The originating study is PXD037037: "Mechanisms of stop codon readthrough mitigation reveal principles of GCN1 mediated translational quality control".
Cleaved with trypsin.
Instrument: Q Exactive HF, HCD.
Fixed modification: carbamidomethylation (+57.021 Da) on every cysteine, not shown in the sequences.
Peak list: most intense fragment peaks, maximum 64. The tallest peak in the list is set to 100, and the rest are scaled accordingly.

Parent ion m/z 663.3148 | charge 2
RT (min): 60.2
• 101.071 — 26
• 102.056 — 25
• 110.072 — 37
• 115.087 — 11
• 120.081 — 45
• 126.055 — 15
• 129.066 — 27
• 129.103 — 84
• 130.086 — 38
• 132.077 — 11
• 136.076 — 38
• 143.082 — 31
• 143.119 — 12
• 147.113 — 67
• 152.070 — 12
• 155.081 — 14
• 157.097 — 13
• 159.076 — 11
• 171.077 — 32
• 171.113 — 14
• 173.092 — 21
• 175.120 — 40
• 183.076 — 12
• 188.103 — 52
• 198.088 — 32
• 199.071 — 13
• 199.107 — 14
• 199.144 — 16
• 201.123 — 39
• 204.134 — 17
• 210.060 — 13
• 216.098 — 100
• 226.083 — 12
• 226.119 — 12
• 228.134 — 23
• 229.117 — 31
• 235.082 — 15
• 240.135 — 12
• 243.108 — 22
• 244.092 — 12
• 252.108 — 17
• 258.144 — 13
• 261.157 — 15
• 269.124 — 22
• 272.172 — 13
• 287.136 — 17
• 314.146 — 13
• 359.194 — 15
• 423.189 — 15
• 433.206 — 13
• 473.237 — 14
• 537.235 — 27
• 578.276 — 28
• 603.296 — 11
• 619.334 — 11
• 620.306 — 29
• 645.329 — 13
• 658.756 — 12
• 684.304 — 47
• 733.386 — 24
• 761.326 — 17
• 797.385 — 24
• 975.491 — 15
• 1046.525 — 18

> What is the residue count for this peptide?
Length: 11 residues.

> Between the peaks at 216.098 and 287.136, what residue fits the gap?
Taking the difference yields 71.038, in agreement with alanine (A), residue mass 71.037.

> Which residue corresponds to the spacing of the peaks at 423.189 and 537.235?
The difference is 114.046, which corresponds to asparagine (N), residue mass 114.043.

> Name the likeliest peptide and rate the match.
NTANQLFNM(ox)EK
Certainty: confident
Also possible: none

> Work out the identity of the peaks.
{"b2": 216.098, "y1-H2O": 129.103, "y1": 147.113, "a2": 188.103, "y5": 684.304, "imm F": 120.081, "y1-NH3": 130.086, "b2-H2O": 198.088, "y5-CH4SO": 620.306, "y4": 537.235, "imm Q": 101.071, "imm E": 102.056, "y6-CH4SO": 733.386, "y6": 797.385, "b3-H2O": 269.124, "y9-CH4SO": 1046.525, "b3": 287.136, "y3-CH4SO": 359.194, "y3": 423.189, "y8-CH4SO": 975.491, "y4-CH4SO": 473.237, "int(ANQ)": 314.146, "y2-H2O": 258.144, "b2-NH3": 199.071}

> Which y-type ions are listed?
y1, y3, y4, y5 and y6.

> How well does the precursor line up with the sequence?
Error in ppm: +5.2 (calculated m/z 663.3114).